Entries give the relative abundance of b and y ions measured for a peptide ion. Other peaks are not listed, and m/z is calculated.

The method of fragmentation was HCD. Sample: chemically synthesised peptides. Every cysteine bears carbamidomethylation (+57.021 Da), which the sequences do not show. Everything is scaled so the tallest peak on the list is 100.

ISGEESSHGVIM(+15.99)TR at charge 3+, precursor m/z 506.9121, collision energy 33
175.119	7	y1
201.123	13	b2
258.145	1	b3
276.167	2	y2
415.221	10	y7(2+)
423.202	5	y3
458.737	3	y8(2+)
502.253	8	y9(2+)
536.286	9	y4
566.774	11	y10(2+)
603.262	2	b6
622.285	6	b12(2+)
631.296	4	y11(2+)
635.354	5	y5
659.806	46	y12(2+)
692.376	23	y6
703.322	100	y13(2+)
829.435	8	y7
884.374	2	b9
916.467	4	y8
983.443	1	b10
1003.499	4	y9

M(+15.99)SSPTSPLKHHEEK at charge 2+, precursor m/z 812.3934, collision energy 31
235.075	94	b2
276.155	24	y2
322.107	25	b3
542.257	50	y4
651.844	100	y11(2+)
674.819	30	b12(2+)
679.316	66	y5
695.360	44	y12(2+)
739.341	44	b13(2+)
1017.548	80	y8
1104.580	25	y9
1302.680	82	y11

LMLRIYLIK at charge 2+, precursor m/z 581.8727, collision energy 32
147.113	86	y1
245.132	6	b2
260.197	28	y2
373.281	4	y3
395.736	9	b6(2+)
452.278	4	b7(2+)
514.317	8	b4
627.401	6	b5
790.464	37	b6
903.548	100	b7
918.614	13	y7
1016.633	43	b8
1049.654	6	y8

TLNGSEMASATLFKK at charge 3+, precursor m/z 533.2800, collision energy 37
147.113	70	y1
215.139	66	b2
275.208	40	y2
329.182	9	b3
422.276	42	y3
498.781	8	y9(2+)
535.360	28	y4
563.302	7	y10(2+)
602.278	5	b6
606.818	5	y11(2+)
635.329	8	y12(2+)
636.408	37	y5
707.445	38	y6
794.477	100	y7
865.514	96	y8
996.555	41	y9
1125.597	25	y10
1212.629	8	y11

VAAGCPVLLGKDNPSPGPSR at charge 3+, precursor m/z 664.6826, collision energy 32
171.113	40	b2
175.119	4	y1
242.150	10	b3
257.143	2	y5(2+)
299.171	6	b4
349.185	3	y7(2+)
359.204	3	y3
416.225	3	y4
459.202	5	b5
513.278	37	y5
527.767	2	y10(2+)
556.278	14	y11(2+)
600.310	8	y6
612.820	13	y12(2+)
655.323	3	b7
669.362	22	y13(2+)
697.363	23	y7
718.896	8	y14(2+)
767.423	100	y15(2+)
768.407	17	b8
811.406	16	y8
817.422	2	b17(2+)
847.438	11	y16(2+)
875.949	21	y17(2+)
911.467	43	y18(2+)
926.433	14	y9
946.986	19	y19(2+)
1054.528	6	y10
1111.549	27	y11
1224.633	16	y12
1337.717	8	y13
1533.838	4	y15

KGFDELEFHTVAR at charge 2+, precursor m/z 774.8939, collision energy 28
175.119	31	y1
186.124	7	b2
246.156	17	y2
333.192	18	b3
345.224	12	y3
446.272	39	y4
448.219	59	b4
486.767	4	y8(2+)
551.288	9	y9(2+)
577.262	20	b5
583.331	51	y5
602.785	5	b10(2+)
608.801	9	y10(2+)
652.320	4	b11(2+)
682.336	23	y11(2+)
687.838	4	b12(2+)
690.346	29	b6
710.846	100	y12(2+)
730.399	72	y6
819.388	22	b7
859.442	77	y7
966.457	19	b8
972.526	59	y8
1101.569	65	y9
1103.516	14	b9
1204.563	6	b10
1216.596	39	y10
1303.632	9	b11
1363.664	15	y11
1374.669	11	b12
1420.686	39	y12

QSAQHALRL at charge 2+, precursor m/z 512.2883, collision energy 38
132.102	33	y1
216.098	34	b2
288.203	28	y2
446.741	48	b8(2+)
472.324	77	y4
609.383	100	y5
737.442	48	y6
808.479	49	y7
895.511	43	y8

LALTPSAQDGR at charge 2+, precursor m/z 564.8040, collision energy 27
185.128	19	b2
232.140	5	y2
298.213	14	b3
347.167	1	y3
365.678	34	y7(2+)
399.260	16	b4
416.201	10	y8(2+)
472.743	1	y9(2+)
475.226	2	y4
496.313	1	b5
508.262	1	y10(2+)
546.263	2	y5
633.295	5	y6
730.348	100	y7
831.396	24	y8
944.480	11	y9
1015.517	3	y10